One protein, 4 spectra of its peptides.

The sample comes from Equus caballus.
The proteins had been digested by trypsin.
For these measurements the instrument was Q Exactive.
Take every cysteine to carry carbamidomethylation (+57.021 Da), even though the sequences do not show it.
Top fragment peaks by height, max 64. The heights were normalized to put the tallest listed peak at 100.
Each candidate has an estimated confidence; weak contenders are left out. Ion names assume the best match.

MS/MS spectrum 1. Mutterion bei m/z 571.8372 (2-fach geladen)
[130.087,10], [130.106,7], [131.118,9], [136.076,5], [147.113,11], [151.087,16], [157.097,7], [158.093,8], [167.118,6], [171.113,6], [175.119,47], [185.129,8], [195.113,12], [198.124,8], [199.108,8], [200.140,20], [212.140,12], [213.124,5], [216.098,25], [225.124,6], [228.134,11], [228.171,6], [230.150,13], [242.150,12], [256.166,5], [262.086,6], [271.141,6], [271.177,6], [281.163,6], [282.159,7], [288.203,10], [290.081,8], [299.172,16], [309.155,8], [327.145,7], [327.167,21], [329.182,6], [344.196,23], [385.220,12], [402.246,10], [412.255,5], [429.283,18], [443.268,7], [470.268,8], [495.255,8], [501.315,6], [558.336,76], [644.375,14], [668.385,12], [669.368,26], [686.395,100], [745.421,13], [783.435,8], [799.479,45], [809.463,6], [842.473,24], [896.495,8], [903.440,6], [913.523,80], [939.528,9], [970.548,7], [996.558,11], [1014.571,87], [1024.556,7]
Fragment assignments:
175.119,y1 +R
288.203,y2 +L
402.246,y3 +N
501.315,y4 +V
558.336,y5 +G
686.395,y6 +Q
799.479,y7 +I
913.523,y8 +N
1014.571,y9 +T
230.150,b2 +KT
344.196,b3 +N
158.093,y1-NH3
271.177,y2-NH3
385.220,y3-NH3
669.368,y6-NH3
896.495,y8-NH3
996.558,y9-H2O
212.140,b2-H2O
213.124,b2-NH3
327.167,b3-NH3
157.097,int GV
200.140,int NI-CO
216.098,int TN
228.134,int NI
242.150,int IQ
271.141,int GVN
299.172,int IQG
329.182,int TNI
Candidate sequences: {"KTNIQGVNLR": "firm, 99%"}

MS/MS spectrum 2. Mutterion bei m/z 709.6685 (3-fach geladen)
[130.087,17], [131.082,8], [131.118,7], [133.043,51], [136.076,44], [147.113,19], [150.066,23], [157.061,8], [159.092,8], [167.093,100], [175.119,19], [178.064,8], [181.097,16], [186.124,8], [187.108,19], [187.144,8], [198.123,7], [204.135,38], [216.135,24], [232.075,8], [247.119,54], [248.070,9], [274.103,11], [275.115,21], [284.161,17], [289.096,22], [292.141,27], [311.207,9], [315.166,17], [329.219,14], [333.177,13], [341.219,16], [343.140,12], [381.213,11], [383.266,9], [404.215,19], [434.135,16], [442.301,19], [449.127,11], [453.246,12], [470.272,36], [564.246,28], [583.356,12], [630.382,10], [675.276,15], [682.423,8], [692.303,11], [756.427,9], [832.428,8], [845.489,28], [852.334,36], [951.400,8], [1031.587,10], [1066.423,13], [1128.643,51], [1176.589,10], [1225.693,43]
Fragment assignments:
147.113,y1 +K
204.135,y2 +G
333.177,y3 +E
167.093,y3++
404.215,y4 +A
564.246,y5 +C
692.303,y6 +Q
852.334,y7 +C
951.400,y8 +V
1066.423,y9 +D
216.135,b2 +SK
329.219,b3 +L
442.301,b4 +L
630.382,b6 +ST
1176.589,b11
130.087,y1-NH3
186.124,y2-H2O
187.108,y2-NH3
315.166,y3-H2O
675.276,y6-NH3
198.123,b2-H2O
311.207,b3-H2O
274.103,int SAD
434.135,int CSAD
449.127,int CQC
133.043,imm(C(cam))
Candidate sequences: {"SKLLSTLCSADVCQCAEGK": "firm, 99%"}

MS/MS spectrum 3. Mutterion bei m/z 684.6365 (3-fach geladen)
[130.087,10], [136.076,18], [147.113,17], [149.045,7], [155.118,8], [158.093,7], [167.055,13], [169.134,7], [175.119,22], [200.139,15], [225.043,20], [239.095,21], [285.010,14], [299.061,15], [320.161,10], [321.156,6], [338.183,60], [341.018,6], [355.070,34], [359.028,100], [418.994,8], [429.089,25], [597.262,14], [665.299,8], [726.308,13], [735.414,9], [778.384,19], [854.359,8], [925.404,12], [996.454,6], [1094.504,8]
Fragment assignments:
175.119,y1 +R
338.183,y2 +Y
597.262,y5 +SGD
726.308,y6 +E
854.359,y7 +Q
665.299,b6
778.384,b7 +L
996.454,b9 +M[Oxidation]A
158.093,y1-NH3
321.156,y2-NH3
200.139,a2
136.076,imm(Y)
Candidate sequences: {"NIAHDNLM[Oxidation]AMAQESGDYR": "good, 85%", "NIAHDNLMAM[Oxidation]AQESGDYR": "speculative, 15%"}
Same sequence; the site is what is uncertain.

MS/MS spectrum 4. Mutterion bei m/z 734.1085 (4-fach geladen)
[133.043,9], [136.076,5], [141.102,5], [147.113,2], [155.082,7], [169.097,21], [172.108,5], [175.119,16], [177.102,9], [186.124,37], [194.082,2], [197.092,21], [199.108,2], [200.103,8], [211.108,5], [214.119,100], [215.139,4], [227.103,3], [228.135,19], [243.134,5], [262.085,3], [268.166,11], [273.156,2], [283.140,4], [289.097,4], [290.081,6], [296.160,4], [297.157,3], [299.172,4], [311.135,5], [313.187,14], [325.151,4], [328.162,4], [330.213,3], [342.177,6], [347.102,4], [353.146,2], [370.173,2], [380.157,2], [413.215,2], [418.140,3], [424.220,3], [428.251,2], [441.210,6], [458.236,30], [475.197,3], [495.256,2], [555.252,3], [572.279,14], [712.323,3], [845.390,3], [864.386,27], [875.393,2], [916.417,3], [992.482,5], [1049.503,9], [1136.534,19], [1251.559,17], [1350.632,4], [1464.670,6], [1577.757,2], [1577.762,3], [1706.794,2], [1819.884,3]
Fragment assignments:
175.119,y1 +R
458.236,y4 +PGE
572.279,y5 +N
864.386,y7 +EY
992.482,y8 +K
1049.503,y9 +G
1136.534,y10 +S
1251.559,y11 +D
1350.632,y12 +V
1464.670,y13 +N
1577.757,y14 +L
1706.794,y15 +E
1819.884,y16 +L
214.119,b2 +VN
313.187,b3 +V
441.210,y4-NH3
555.252,y5-NH3
845.390,y15-NH3++
197.092,b2-NH3
296.160,b3-NH3
424.220,b4-NH3
495.256,b5-NH3
186.124,a2
155.082,int PG
172.108,int QA-CO
200.103,int QA
215.139,int LE-CO
228.135,int VQ
243.134,int LE
262.085,int CE-CO
273.156,int SGK
289.097,int GAC
290.081,int CE
299.172,int VQA
328.162,int QAGA
342.177,int NVQ
347.102,int CEG
413.215,int NVQA
418.140,int GACE
428.251,int EGKL
475.197,int CEGK
133.043,imm(C(cam))
136.076,imm(Y)
Candidate sequences: {"VNVQAGACEGKLELNVDSGKEYNPGER": "firm, 99%"}

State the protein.
C4a anaphylatoxin (LOC100059239, A0A9L0R7H5).